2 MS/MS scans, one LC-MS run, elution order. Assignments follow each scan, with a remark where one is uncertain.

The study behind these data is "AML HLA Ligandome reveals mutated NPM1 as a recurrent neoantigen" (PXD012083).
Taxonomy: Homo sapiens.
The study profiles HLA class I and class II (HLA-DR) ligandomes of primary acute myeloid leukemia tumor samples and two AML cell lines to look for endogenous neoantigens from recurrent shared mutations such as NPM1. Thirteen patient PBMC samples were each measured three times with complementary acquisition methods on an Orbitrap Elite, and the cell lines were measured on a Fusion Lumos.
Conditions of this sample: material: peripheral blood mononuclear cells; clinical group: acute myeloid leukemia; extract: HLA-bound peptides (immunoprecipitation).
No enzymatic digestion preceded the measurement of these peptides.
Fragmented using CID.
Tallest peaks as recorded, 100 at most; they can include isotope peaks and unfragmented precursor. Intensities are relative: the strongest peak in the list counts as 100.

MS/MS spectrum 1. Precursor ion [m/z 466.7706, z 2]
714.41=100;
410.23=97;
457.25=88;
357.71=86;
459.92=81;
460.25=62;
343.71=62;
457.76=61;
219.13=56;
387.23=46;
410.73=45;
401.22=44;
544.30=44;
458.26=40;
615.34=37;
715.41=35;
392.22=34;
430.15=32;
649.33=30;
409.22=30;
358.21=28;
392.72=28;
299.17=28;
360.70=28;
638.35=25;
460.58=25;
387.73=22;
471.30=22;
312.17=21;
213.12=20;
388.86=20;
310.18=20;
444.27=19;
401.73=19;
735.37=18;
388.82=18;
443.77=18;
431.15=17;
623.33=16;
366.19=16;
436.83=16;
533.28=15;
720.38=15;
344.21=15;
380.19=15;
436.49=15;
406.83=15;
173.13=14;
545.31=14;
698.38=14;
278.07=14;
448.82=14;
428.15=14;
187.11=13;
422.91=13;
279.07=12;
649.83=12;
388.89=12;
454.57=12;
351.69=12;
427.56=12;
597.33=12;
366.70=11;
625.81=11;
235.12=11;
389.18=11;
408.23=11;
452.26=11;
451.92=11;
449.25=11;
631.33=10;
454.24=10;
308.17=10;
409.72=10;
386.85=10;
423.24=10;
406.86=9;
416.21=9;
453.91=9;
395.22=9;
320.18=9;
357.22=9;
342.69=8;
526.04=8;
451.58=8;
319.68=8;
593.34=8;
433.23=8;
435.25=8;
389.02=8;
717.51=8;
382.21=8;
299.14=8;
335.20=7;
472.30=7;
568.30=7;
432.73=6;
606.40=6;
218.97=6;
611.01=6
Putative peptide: MRQKAVSL - 90%
Formula: C39H73N13O11S | Calculated mass: 931.5273 Da | Mass error: -0.7 ppm | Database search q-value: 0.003 | Protein: Interferon alpha-inducible protein 6 (IFI6, P09912) | Location: 1-8
Interpreted peaks: 219.13 (y2) | 416.21 (b3) | 544.30 (b4) | 615.34 (b5) | 308.17 (b5^2) | 714.41 (b6) | 357.71 (b6^2) | 401.22 (b7^2) | 597.33 (b5-H2O) | 299.17 (b5-H2O^2) | 392.22 (b7-H2O^2) | 457.76 (prec-H2O^2) | 358.21 (b6^2+i) | 392.72 (b7-H2O^2+i) | 401.73 (b7^2+i) | 458.26 (prec-H2O^2+i) | 545.31 (b4+i) | 715.41 (b6+i)

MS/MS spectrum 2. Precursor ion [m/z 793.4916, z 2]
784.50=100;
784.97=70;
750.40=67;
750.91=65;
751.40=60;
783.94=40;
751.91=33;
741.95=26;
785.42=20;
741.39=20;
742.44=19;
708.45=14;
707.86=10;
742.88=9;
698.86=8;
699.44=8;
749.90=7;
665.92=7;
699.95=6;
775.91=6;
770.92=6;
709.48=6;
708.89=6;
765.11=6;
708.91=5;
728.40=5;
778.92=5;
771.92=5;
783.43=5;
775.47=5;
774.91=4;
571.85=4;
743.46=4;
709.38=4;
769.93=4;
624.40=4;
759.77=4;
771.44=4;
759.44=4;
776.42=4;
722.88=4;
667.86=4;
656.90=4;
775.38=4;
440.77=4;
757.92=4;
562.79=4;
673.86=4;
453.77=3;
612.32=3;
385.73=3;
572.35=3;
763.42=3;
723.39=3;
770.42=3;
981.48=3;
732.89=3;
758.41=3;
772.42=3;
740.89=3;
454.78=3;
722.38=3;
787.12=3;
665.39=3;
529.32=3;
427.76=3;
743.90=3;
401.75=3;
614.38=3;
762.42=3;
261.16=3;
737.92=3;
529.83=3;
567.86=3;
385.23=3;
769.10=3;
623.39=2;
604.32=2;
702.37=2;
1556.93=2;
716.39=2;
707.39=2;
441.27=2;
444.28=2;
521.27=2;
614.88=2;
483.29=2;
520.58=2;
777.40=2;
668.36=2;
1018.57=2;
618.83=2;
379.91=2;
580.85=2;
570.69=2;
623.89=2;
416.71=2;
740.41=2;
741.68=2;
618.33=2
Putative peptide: no peptide assigned